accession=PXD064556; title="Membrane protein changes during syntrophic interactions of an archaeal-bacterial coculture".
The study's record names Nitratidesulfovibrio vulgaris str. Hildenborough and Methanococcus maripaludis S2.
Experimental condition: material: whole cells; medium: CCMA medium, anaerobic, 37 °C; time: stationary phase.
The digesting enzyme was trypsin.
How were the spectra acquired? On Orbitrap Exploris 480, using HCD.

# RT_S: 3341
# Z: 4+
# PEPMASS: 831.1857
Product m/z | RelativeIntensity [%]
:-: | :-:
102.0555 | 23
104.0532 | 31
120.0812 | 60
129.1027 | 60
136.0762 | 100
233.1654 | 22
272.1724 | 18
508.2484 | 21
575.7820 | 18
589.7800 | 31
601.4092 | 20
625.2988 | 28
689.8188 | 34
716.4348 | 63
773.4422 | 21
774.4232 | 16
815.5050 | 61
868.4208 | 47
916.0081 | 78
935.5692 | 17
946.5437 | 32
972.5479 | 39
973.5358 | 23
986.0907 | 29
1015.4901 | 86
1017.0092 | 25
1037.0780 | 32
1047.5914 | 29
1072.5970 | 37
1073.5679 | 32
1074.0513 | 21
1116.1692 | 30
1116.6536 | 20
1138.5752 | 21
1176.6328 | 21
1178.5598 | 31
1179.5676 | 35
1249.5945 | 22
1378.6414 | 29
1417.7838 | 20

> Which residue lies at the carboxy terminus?
The residue is lysine (K).

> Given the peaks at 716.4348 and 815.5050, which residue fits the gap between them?
Peak-to-peak difference 99.0702; matches valine (V), residue mass 99.0684.

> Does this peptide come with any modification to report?
No modification to report.

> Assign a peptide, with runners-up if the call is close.
LDARPEGEFYAELGEVKGAIETMVDNLKVK
Confidence: almost certain, 99%
Close rivals: none

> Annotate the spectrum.
102.0555: E immonium, 104.0532: M immonium, 120.0812: F immonium, 129.1027: y1-H2O, 136.0762: Y immonium, 508.2484: b9++, 589.7800: b10++, 601.4092: y5, 625.2988: b11++, 689.8188: b12++, 716.4348: y6, 773.4422: y14++, 815.5050: y7, 868.4208: b8, 916.0081: y17++, 946.5437: y8, 972.5479: y18++, 1015.4901: b9, 1017.0092: b19++, 1037.0780: y19++, 1047.5914: y9, 1072.5970: y20++, 1176.6328: y10, 1178.5598: b10, 1179.5676: b10 isotope, 1249.5945: b11, 1378.6414: b12, 1417.7838: y13

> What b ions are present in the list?
b8, b9, b10, b11, b12 and b19.

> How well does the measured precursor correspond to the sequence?
The calculated m/z comes out at 831.1813, for an error of +5.2 ppm.